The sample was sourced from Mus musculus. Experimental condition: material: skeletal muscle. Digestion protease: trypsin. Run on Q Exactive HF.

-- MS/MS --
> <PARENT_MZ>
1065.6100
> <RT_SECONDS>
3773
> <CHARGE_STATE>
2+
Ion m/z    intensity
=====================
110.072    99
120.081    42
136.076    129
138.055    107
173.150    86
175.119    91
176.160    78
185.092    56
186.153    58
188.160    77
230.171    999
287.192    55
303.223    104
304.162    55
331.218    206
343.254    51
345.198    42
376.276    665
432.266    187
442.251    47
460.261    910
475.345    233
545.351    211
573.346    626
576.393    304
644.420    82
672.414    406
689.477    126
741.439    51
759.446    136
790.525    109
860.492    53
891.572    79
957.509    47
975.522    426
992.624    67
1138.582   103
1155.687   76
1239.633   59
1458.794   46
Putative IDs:
1) (tmt)-TEIVSTDYTTTLTVK(tmt) (prob. 0.99)
Modifications: a TMT 6/10/11-plex tag on the N-terminus and a TMT 6/10/11-plex tag on K15
Molecular formula: C89[13C]8H162N18[15N]2O32
Matched intensity: 88%
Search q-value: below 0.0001
Protein match: Titin (Ttn, A2ASS6)
Residues: 27625-27639
Organism: Mus musculus
Observed mass: 2129.205 Da
Order taken from the database: none
Ions assigned:
intact tag 230.171
b2 460.261
y1 376.276
b3 573.346
b7 975.522
b4 672.414
y3 576.393
y2 475.345
a3 545.351
b1 331.218
a2 432.266
b5 759.446
Imm-Y 136.076
y4 689.477
y5 790.525
a1 303.223
b8 1138.582
a4 644.420
y6 891.572
y8 1155.687
y7 992.624
b9 1239.633
b6 860.492
b5-18 741.439
b2-18 442.251
b7-18 957.509
y11 1458.794